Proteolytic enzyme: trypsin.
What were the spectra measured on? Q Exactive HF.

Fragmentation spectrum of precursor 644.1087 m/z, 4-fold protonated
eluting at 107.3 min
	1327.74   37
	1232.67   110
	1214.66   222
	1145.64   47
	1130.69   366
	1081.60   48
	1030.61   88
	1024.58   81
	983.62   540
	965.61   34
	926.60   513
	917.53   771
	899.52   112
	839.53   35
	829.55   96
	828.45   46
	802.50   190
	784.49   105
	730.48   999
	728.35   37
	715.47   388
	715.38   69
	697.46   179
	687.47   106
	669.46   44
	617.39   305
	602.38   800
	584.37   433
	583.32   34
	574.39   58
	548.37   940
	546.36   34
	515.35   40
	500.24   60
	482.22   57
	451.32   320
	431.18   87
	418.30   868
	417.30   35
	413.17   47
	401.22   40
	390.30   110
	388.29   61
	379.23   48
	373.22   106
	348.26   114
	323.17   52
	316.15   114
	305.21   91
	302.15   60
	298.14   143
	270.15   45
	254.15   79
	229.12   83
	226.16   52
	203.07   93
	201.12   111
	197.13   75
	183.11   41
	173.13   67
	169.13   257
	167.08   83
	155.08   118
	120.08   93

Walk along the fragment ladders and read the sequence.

In neutral form, the 4+ precursor at m/z 644.1087 has a mass of 2572.406 Da.

y ladder from the C-terminus, baseline water + proton = 19.018:
y1 451.32: +432.30 = K(+304.21)
y2 548.37: +97.05 = P
y3 715.38: +167.01 = S(+79.97)
y4 828.45: +113.07 = L/I
y6 1024.58: +196.13 = a mass that would fit P + V
y7 1081.60: +57.02 = G
MH+ minus the last y ion: 1491.81 = an unread stretch

b ladder as read from the N-terminus, with a proton (1.007) as the base:
b1 418.30: +417.29 = L/I with the terminal +304.21
b2 515.35: +97.05 = P
b3 602.38: +87.03 = S
b4 715.47: +113.09 = L/I
b5 802.50: +87.03 = S
b6 917.53: +115.03 = D
b7 1030.61: +113.08 = L/I
b8 1145.64: +115.03 = D
b9 1232.67: +87.03 = S

Given the precursor mass, the b ion at 1232.67 and the y ion at 1081.60 break bonds that are 260.15 apart: a mass that would fit F + L/I

Partial sequence: (+304.21)-LPSLSDLDS[260.15]G[196.13]LS(+79.97)PK(+304.21). Leu and Ile weigh the same, so both are written L.

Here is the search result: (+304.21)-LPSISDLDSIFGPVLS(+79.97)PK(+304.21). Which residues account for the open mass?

IF accounts for the 260.15 gap (calc. 260.152).
PV accounts for the 196.13 gap (calc. 196.121).
Its calculated mass is 2572.405 Da, and the precursor gives 2572.406.

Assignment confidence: secure
Fragment ions: 451.32 = y1, 548.37 = y2, 715.38 = y3, 828.45 = y4, 1024.58 = y6, 1081.60 = y7, 418.30 = b1, 515.35 = b2, 602.38 = b3, 715.47 = b4, 802.50 = b5, 917.53 = b6, 1030.61 = b7, 1145.64 = b8, 1232.67 = b9, 617.39 = y3-H3PO4, 730.48 = y4-H3PO4, 829.55 = y5-H3PO4, 926.60 = y6-H3PO4, 983.62 = y7-H3PO4, 1130.69 = y8-H3PO4, 584.37 = b3-H2O, 697.46 = b4-H2O, 784.49 = b5-H2O, 899.52 = b6-H2O, 1214.66 = b9-H2O, 1327.74 = b10-H2O, 390.30 = a1, 574.39 = a3, 687.47 = a4, 155.08 = internal GP, 169.13 = internal PV-CO, 173.13 = internal SI-CO, 183.11 = internal SI-H2O, 197.13 = internal PV, 201.12 = internal SI, 203.07 = internal SD, 229.12 = internal DL, 254.15 = internal GPV, 298.14 = internal ISD-H2O, 302.15 = internal FGP, 316.15 = internal ISD, 401.22 = internal FGPV, 431.18 = internal SDLD, 500.24 = internal PSISD, 120.08 = imm F, 305.21 = whole tag